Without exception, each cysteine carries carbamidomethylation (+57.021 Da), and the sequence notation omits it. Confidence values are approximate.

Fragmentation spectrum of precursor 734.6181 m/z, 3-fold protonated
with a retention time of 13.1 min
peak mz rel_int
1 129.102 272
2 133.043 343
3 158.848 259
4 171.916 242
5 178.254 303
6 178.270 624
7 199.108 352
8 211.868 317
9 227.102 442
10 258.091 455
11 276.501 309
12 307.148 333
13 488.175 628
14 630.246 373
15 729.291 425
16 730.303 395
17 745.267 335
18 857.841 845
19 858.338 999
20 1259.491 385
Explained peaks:
y2 +CK: 307.148
y11: 1259.491
y11^2: 630.246
y13^2 +PT: 729.291
y15^2 +PC: 857.841
b2 +PE: 227.102
b4 +TC: 488.175
b6 +PC: 745.267
y1-H2O: 129.102
a2: 199.108
internal CP: 258.091
immonium C(cam): 133.043
y15^2 M+1: 858.338
Candidate: PETCPCPTGGSCTCSDKCK (fairly high, 90%)
Modifications: only the fixed ones; Molecular formula: C83H136N26O34S5; Calculated monoisotopic mass: 2200.8316 Da; Error: +0.4 ppm; Share of listed intensity explained: 72%; Cleavages seen: 5 of 18; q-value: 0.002; Protein: Metallothionein-3 (Mt3, P28184); Order not fixed by the main ion series: P1-E2, T3-C4, P5-C6, P7-T8, G9-K17, C18-K19

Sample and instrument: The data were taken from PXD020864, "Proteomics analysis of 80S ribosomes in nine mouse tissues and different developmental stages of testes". The sample was prepared from Mus musculus. The study profiles the protein composition of 80S monosomes purified from nine adult mouse tissues to look for tissue-specific ribosome heterogeneity. It also profiles testes at 1, 2, 3 and 4 weeks after birth to follow ribosome composition during testis development. Sample conditions: material: brain; time: adult; extract: 80S ribosome (monosome) proteins. Proteolysis was carried out with trypsin. Mass spectrometer: Orbitrap Fusion Lumos. Fragmentation method: HCD.